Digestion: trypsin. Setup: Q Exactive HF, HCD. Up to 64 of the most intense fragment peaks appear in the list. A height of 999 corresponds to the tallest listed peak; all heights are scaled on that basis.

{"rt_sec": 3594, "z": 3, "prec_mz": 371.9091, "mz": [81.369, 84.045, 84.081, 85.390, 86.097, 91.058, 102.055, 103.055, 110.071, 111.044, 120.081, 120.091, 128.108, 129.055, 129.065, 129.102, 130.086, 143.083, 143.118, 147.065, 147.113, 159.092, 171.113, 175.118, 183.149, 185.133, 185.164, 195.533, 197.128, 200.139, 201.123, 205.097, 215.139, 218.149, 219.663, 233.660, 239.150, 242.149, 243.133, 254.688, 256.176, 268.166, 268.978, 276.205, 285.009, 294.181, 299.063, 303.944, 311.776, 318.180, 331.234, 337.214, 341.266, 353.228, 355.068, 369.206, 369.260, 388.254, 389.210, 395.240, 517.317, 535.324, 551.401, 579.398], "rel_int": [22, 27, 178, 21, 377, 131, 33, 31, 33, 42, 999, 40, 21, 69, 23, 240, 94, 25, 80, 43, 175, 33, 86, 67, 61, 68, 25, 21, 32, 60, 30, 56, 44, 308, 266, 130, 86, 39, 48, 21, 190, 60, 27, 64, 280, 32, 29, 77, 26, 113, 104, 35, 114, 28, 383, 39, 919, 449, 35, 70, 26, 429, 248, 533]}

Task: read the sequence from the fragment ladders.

Converting the precursor at m/z 371.9091 (3+) to neutral mass gives 1112.705 Da.

y series, C-terminal end first, starting from the mass of water plus a proton (19.018):
y1 147.113: +128.095 = K
y2 218.149: +71.036 = A
y3 331.234: +113.085 = L/I
y4 388.254: +57.020 = G
y5 535.324: +147.070 = F
Beyond the last y ion, up to the whole peptide (MH+): 578.39 = a gap of unknown composition

Stepping through the b ions from the N-terminus, beginning from a proton (1.007):
b2 256.176: +255.169 = a gap consistent with R + V
b3 369.260: +113.084 = L/I
b5 579.398: +210.138 = a gap consistent with L/I + P

Together the steps give [255.169 Da]L[210.138 Da]FGLAK, with each open stretch written as its mass. Mass does not tell L from I, so L stands for either.

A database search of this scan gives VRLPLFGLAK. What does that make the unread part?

VR accounts for the 255.169 gap (calc. 255.170).
PL accounts for the 210.138 gap (calc. 210.137).
Calculated mass 1112.707 Da; observed 1112.705 Da.

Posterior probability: 0.99
Marked peaks:
| m/z | ion |
|---|---|
| 84.081 | Imm-K-NH3 |
| 86.097 | Imm-L/I |
| 120.081 | b2-NH3²⁺ |
| 129.102 | y1-H2O |
| 130.086 | y1-NH3 |
| 143.118 | internal GL-CO |
| 147.113 | y1 |
| 171.113 | internal GL |
| 185.133 | b3²⁺ |
| 200.139 | y2-H2O |
| 201.123 | y2-NH3 |
| 205.097 | internal FG |
| 218.149 | y2 |
| 233.660 | b4²⁺ |
| 239.150 | b2-NH3 |
| 242.149 | internal GLA |
| 256.176 | b2 |
| 268.166 | y5²⁺ |
| 318.180 | internal LFG |
| 331.234 | y3 |
| 341.266 | a3 |
| 369.260 | b3 |
| 388.254 | y4 |
| 535.324 | y5 |
| 551.401 | a5 |
| 579.398 | b5 |